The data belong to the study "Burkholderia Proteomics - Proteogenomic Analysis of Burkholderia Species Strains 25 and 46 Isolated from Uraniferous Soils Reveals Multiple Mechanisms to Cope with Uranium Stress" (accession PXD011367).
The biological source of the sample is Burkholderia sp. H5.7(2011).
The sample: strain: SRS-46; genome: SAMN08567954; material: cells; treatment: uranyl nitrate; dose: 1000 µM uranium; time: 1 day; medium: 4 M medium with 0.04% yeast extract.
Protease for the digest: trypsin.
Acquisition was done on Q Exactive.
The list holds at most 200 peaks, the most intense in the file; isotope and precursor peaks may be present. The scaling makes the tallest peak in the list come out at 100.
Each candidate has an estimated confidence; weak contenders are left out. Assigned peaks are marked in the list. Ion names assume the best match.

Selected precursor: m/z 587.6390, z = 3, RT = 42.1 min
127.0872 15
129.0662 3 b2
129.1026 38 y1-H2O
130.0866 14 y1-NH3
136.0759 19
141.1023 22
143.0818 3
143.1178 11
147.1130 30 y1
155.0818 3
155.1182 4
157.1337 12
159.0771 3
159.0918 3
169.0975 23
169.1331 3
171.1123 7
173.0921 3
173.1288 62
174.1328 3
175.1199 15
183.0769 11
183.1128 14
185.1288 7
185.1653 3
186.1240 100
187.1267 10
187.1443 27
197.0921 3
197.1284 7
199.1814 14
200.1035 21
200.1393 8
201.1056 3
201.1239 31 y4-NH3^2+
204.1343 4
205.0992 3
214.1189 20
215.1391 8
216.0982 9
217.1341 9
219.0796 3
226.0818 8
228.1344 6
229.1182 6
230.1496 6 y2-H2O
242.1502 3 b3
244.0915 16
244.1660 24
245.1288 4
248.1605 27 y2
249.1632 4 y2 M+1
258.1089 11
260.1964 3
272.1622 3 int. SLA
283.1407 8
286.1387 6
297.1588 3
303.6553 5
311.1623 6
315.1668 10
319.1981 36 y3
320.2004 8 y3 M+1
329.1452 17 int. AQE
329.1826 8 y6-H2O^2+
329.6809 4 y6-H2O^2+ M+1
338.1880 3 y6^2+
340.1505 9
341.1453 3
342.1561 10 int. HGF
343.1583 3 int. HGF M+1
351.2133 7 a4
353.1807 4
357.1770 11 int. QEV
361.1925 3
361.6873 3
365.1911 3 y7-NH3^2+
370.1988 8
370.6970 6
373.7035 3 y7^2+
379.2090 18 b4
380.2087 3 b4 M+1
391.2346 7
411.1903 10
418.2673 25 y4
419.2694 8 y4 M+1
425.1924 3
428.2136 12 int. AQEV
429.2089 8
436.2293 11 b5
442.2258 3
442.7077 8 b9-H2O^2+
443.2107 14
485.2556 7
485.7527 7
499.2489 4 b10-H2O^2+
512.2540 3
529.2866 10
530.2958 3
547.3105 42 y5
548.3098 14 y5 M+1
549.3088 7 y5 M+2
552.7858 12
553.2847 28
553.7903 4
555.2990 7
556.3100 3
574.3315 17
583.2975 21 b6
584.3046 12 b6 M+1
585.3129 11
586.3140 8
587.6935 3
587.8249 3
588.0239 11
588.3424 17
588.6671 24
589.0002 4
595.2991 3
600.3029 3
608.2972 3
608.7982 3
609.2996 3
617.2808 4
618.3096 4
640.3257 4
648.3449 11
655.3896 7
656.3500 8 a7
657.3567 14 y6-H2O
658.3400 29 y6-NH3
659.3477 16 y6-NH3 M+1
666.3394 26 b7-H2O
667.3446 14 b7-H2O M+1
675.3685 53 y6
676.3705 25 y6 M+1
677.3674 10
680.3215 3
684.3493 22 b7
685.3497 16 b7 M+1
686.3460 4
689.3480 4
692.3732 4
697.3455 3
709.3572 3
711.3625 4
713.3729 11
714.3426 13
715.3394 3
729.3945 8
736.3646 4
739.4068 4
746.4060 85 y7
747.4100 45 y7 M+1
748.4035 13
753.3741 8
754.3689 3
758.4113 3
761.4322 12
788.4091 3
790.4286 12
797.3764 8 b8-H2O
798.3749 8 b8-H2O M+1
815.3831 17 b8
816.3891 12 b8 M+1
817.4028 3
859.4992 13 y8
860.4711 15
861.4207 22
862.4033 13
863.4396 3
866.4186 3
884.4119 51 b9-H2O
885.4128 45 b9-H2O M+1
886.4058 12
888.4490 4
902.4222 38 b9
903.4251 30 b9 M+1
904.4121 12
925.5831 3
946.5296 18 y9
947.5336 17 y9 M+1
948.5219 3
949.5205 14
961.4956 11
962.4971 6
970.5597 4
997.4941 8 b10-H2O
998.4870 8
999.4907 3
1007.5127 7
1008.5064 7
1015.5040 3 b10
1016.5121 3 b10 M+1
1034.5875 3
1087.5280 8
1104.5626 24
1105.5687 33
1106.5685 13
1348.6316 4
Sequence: AGIHGFTMSLAQEVATK
Chance of being right: 99%
Not ruled out: none in contention
Modified residues: none; Backbone bonds with an ion: 15 of 16; Measured neutral mass: 1759.895 Da